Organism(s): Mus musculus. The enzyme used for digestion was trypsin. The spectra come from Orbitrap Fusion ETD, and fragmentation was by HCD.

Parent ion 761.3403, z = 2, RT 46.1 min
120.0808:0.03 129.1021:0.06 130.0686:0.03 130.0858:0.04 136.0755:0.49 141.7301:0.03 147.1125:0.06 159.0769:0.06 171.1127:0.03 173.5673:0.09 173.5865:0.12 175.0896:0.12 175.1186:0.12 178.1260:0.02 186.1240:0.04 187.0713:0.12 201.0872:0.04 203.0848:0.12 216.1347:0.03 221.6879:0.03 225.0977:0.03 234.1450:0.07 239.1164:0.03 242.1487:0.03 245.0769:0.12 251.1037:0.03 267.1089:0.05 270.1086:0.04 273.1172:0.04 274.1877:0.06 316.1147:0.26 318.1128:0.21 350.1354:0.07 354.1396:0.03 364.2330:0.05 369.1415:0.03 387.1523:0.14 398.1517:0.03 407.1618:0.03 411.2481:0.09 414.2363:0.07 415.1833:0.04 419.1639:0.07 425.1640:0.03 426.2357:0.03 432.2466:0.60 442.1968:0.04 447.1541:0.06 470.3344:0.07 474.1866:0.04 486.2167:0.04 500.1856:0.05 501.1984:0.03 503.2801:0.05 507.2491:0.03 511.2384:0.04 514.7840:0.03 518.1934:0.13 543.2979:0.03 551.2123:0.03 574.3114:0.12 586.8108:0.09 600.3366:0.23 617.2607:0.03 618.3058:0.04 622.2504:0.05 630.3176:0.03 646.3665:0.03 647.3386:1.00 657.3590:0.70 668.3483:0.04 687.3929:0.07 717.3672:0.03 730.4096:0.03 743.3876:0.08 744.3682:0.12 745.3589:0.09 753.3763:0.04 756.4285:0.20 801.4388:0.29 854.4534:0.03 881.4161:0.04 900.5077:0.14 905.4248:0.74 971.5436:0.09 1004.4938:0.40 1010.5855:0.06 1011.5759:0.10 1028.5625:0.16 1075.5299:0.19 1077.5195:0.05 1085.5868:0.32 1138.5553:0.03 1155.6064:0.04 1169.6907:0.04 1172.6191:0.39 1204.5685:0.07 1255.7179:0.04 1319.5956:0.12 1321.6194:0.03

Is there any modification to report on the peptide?
Yes, the peptide is modified: methylthio (MMTS) blocking on C7.

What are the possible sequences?
MADEAVC(+45.99)VGPAPTSK [almost certain]

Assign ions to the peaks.
129.1021 y1-H2O; 130.0858 y1-NH3; 147.1125 y1; 175.0896 a2; 203.0848 b2; 216.1347 y2-H2O; 234.1450 y2; 316.1147 internal ADE; 318.1128 b3; 387.1523 internal ADEA; 414.2363 y4-H2O; 415.1833 internal DEAV; 419.1639 a4; 432.2466 y4; 447.1541 b4; 500.1856 b5-H2O; 503.2801 y5; 518.1934 b5; 600.3366 y6; 617.2607 b6; 657.3590 y7; 756.4285 y8; 905.4248 y9; 1004.4938 y10; 1075.5299 y11; 1204.5685 y12; 1319.5956 y13
Likely also present: DAYSGGAVNLYHVR (2+, m/z 761.37): 175.1186 y1; 187.0713 b2; 274.1877 y2; 350.1354 b3; 411.2481 y3; 551.2123 b6; 574.3114 y4; 622.2504 b7; 687.3929 y5; 801.4388 y6; 900.5077 y7; 971.5436 y8; 1028.5625 y9; 1085.5868 y10; 1172.6191 y11